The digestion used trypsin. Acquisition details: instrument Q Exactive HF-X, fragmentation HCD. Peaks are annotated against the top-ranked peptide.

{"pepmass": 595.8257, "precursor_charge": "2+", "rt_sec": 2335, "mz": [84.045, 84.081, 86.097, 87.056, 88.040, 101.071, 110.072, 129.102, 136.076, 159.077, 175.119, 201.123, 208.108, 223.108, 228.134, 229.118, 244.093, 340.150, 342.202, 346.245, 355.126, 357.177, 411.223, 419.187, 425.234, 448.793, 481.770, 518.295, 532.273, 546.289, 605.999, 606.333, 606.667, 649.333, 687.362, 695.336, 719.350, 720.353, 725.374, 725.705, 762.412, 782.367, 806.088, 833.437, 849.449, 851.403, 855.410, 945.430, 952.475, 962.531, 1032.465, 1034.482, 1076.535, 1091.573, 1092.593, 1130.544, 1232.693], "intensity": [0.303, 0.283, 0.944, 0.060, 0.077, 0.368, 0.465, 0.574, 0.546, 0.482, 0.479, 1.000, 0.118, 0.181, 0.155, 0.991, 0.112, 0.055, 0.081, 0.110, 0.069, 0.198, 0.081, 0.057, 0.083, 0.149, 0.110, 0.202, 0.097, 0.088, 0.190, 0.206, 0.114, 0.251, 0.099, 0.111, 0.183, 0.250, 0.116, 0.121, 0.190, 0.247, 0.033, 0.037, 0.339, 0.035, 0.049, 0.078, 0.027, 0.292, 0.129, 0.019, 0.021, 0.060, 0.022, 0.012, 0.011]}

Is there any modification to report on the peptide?
No, none.

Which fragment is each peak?
346.245 y3 | 518.295 y5 | 649.333 y6 | 762.412 y7 | 849.449 y8 | 425.234 y8++ | 962.531 y9 | 481.770 y9++ | 1091.573 y10 | 546.289 y10++ | 229.118 b2 | 342.202 b3 | 129.102 y1-H2O | 411.223 b4-H2O | 201.123 a2 | 84.045 imm(E-H2O) | 84.081 imm(K-NH3) | 86.097 imm(L/I) | 88.040 imm(D)

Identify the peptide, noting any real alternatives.
VELSLMGDKAK
Estimated probability: 99%